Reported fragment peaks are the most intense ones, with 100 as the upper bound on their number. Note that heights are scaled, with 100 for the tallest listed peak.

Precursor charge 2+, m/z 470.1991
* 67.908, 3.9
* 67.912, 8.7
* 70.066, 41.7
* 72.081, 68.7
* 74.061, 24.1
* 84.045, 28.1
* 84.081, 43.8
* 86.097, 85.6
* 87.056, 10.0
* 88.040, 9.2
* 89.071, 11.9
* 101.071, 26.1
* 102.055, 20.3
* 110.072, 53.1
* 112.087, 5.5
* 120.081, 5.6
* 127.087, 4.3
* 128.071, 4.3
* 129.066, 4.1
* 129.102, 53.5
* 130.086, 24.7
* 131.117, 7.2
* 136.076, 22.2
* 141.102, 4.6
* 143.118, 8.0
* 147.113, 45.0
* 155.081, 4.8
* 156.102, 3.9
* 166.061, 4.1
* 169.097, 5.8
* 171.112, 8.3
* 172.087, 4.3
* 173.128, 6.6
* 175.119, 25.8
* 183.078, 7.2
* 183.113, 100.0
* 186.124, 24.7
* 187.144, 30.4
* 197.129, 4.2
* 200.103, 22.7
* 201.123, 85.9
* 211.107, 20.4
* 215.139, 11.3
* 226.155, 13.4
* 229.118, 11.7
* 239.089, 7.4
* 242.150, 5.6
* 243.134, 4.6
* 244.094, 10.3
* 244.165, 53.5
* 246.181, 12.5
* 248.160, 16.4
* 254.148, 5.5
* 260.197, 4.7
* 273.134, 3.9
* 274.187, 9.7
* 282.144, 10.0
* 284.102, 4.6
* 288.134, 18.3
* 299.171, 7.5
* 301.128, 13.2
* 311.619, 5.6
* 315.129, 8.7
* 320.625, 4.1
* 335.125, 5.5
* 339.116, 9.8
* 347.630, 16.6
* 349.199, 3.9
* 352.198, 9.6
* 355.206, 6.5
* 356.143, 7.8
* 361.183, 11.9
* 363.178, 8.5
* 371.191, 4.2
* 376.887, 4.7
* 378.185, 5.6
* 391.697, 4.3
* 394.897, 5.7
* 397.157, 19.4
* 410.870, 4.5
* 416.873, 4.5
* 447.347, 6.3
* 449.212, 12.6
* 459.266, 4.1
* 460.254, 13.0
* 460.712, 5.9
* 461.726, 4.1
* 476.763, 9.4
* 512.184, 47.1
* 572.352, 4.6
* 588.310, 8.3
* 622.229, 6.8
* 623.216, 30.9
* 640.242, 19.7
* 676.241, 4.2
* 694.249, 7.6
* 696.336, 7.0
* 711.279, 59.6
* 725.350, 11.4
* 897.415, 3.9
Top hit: EVAQDC[Methylthio]TK (confidence 99%)
Mods: methylthio (MMTS) blocking on C6
Molecular formula: C36H62N10O15S2
Theoretical neutral mass: 938.3838 Da
Mass error: -0.1 ppm
Intensity explained: 45%
Backbone bonds with an ion: 6 of 7
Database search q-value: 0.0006
Protein: Mitochondrial import receptor subunit TOM70 (TOMM70, O94826)
Species: Homo sapiens
Fragment assignments:
| m/z | ion |
|---|---|
| 147.113 | y1 |
| 248.160 | y2 |
| 397.157 | y3 |
| 512.184 | y4 |
| 640.242 | y5 |
| 320.625 | y5^2+ |
| 711.279 | y6 |
| 356.143 | y6^2+ |
| 229.118 | b2 |
| 129.102 | y1-H2O |
| 130.086 | y1-NH3 |
| 622.229 | y5-H2O |
| 623.216 | y5-NH3 |
| 311.619 | y5-H2O^2+ |
| 694.249 | y6-NH3 |
| 347.630 | y6-NH3^2+ |
| 211.107 | b2-H2O |
| 282.144 | b3-H2O |
| 102.055 | a1 |
| 201.123 | a2 |
| 299.171 | internal VAQ |
| 315.129 | internal AQD |
| 72.081 | imm. V |
| 74.061 | imm. T |
| 84.045 | imm. E-H2O |
| 84.081 | imm. K-NH3 |
| 88.040 | imm. D |
| 101.071 | imm. Q |

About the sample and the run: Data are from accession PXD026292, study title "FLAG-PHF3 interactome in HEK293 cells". The sample was obtained from Homo sapiens. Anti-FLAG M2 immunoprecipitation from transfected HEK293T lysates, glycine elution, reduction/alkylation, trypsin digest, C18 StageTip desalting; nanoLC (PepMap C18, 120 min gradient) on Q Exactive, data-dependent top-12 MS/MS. Proteins were proteolysed with trypsin. Acquired on Q Exactive with HCD.